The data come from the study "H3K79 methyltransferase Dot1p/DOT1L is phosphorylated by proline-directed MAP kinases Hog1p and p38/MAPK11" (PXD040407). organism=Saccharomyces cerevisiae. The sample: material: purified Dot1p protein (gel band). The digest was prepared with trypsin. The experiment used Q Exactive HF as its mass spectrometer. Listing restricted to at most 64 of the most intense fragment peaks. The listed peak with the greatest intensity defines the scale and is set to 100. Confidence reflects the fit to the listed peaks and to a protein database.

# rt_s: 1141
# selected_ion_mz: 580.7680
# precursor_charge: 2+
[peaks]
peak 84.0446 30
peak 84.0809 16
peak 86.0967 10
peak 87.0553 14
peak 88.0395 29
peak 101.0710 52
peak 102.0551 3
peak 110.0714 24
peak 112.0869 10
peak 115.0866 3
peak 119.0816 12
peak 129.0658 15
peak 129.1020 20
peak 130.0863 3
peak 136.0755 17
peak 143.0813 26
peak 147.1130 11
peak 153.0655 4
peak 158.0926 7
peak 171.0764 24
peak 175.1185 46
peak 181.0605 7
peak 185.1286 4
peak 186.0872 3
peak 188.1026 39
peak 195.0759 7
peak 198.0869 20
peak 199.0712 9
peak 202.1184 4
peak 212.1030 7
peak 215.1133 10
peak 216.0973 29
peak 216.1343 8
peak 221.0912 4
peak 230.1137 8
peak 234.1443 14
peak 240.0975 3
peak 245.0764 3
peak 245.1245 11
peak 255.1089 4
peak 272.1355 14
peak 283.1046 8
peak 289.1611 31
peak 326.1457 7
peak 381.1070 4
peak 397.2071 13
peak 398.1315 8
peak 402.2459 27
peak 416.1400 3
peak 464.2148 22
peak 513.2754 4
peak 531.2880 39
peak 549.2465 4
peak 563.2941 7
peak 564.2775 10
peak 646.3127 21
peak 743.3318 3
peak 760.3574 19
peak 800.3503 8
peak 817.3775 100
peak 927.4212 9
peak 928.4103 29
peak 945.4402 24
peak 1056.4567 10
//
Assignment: NTQGNDEINR - firm
Mods: none
Elemental formula: C44H73N17O20
Precursor error: -0.3 ppm
Matched intensity: 69%
Bond coverage: 8 of 9
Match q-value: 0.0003
From protein: Ubiquitin carboxyl-terminal hydrolase 9 (UBP9, P39967)
Residues: 18-27
Precursor neutral mass: 1159.521 Da
Order not fixed by the main ion series: N1-T2
Ion assignments: y7 (817.3775), immonium Q (101.0710), y1 (175.1185), y4 (531.2880), a2 (188.1026), y2 (289.1611), immonium E-H2O (84.0446), b2 (216.0973), immonium D (88.0395), y8-NH3 (928.4103), y3 (402.2459), y8 (945.4402), y8-H2O++ (464.2148), y5 (646.3127), b2-H2O (198.0869), y6 (760.3574), a1 (87.0553), y2-NH3 (272.1355), immonium R-NH3 (112.0869), immonium L/I (86.0967), y8-H2O (927.4212), b2-NH3 (199.0712), TQ internal (230.1137), y7-NH3 (800.3503), TQ-H2O internal (212.1030), y1-NH3 (158.0926), b3-H2O (326.1457), y4-H2O (513.2754), TQ-CO internal (202.1184), immonium E (102.0551), DE internal (245.0764), GNDE internal (416.1400), QG internal (186.0872), y6-NH3 (743.3318)